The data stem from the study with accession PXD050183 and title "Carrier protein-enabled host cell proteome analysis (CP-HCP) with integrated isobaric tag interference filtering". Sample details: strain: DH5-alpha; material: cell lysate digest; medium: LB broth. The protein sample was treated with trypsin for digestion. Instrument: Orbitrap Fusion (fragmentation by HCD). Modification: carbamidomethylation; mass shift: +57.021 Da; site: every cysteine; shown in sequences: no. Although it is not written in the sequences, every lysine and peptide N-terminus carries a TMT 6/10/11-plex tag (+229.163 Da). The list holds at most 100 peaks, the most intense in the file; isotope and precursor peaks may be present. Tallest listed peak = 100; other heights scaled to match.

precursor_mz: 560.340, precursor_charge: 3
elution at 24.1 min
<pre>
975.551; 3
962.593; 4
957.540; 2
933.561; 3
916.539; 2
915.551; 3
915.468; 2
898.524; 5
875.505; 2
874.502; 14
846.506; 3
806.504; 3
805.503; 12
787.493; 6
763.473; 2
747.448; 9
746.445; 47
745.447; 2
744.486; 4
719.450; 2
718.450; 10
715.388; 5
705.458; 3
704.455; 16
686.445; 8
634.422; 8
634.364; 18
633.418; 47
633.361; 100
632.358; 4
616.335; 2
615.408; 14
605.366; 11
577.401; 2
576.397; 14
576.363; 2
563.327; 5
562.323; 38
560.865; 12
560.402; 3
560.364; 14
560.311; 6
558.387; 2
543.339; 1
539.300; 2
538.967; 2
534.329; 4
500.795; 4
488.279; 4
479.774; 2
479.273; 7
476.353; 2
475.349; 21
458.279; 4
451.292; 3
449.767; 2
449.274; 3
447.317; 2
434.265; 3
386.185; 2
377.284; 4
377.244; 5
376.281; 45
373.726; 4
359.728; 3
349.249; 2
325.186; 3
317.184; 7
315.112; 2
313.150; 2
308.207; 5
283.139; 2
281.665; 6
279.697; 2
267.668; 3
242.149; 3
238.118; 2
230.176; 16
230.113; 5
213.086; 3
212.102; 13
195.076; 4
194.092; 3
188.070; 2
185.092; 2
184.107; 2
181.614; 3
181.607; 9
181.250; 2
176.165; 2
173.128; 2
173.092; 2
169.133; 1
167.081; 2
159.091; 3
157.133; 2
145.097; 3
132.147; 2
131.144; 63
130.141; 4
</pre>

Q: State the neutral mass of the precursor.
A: Applying (m/z − 1.00728) × 3 yields 1677.998 Da.

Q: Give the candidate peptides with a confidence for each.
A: FGQAIQTAGTVK (prob. 99%)

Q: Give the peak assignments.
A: 376.281 -> y1; 475.349 -> y2; 576.397 -> y3; 633.418 -> y4; 704.455 -> y5; 805.503 -> y6; 933.561 -> y7; 377.244 -> b1; 434.265 -> b2; 562.323 -> b3; 633.361 -> b4; 746.445 -> b5; 874.502 -> b6; 975.551 -> b7; 558.387 -> y3-H2O; 279.697 -> y3-H2O^2; 615.408 -> y4-H2O; 308.207 -> y4-H2O^2; 686.445 -> y5-H2O; 787.493 -> y6-H2O; 915.551 -> y7-H2O; 916.539 -> y7-NH3; 458.279 -> y7-H2O^2; 616.335 -> b4-NH3; 957.540 -> b7-H2O; 349.249 -> a1; 534.329 -> a3; 605.366 -> a4; 718.450 -> a5; 846.506 -> a6; 145.097 -> internal TA-CO; 173.092 -> internal TA; 130.141 -> reporter ion; 131.144 -> reporter ion; 132.147 -> reporter ion+i; 377.284 -> y1+i; 476.353 -> y2+i; 563.327 -> b3+i; 577.401 -> y3+i; 634.364 -> b4+i; 634.422 -> y4+i; 705.458 -> y5+i; 719.450 -> a5+i; 747.448 -> b5+i; 806.504 -> y6+i; 875.505 -> b6+i

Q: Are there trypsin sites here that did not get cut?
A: Zero.

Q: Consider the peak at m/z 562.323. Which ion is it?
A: Assignment for m/z 562.323: b3, i.e. the first 3 residues (FGQ), charge 1+.

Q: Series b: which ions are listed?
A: b1, b2, b3, b4, b5, b6 and b7.

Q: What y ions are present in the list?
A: y1, y2, y3, y4, y5, y6 and y7.